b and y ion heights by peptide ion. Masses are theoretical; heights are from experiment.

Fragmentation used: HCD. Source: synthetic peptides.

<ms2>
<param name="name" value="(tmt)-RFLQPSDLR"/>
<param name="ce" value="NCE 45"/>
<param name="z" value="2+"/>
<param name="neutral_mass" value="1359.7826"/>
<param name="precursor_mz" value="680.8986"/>
<m_z>1073.594 975.526 774.482 646.424 587.315 537.301 479.787 387.745 288.203 175.119</m_z>
<i>110 90 90 110 70 70 100 40 999 949</i>
<ion>"b7+" "y8+" "b4+" "b3+" "y5+" "b7++" "b6++" "b4++" "y2+" "y1+"</ion>
</ms2>

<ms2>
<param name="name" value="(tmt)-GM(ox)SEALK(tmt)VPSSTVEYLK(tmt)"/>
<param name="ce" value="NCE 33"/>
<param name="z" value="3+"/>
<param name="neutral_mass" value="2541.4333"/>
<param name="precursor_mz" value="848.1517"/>
<m_z>1709.025 1351.767 1290.749 1252.699 1191.681 1155.646 1068.614 1055.114 1027.548 1011.598 981.582 947.077 946.016 911.558 880.534 855.016 834.423 831.960 781.466 737.921 721.339 652.423 650.302 645.878 626.853 596.344 489.360 434.227 376.276 287.192</m_z>
<i>25 177 38 999 51 101 215 76 51 126 190 76 51 38 190 76 63 51 417 25 63 519 51 202 25 341 443 38 974 190</i>
<ion>"y11+" "y10+" "b8+" "y9+" "b7+" "y8+" "y7+" "y15++" "b15++" "y14++" "y6+" "y13++" "b14++" "y12++" "y5+" "y11++" "b6+" "b12++" "y4+" "b10++" "b5+" "y3+" "b4+" "b8++" "y9++" "b7++" "y2+" "b2+" "y1+" "b1+"</ion>
</ms2>

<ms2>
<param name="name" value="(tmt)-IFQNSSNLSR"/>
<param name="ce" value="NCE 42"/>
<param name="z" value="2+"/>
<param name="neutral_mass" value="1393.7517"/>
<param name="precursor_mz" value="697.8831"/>
<m_z>1052.512 1020.531 906.488 905.444 819.456 777.385 732.424 663.342 618.381 576.310 490.323 489.278 375.235 343.254 262.151 175.119</m_z>
<i>629 340 210 190 200 210 360 210 619 160 659 110 140 999 260 999</i>
<ion>"y9+" "b7+" "b6+" "y8+" "b5+" "y7+" "b4+" "y6+" "b3+" "y5+" "b2+" "y4+" "y3+" "b1+" "y2+" "y1+"</ion>
</ms2>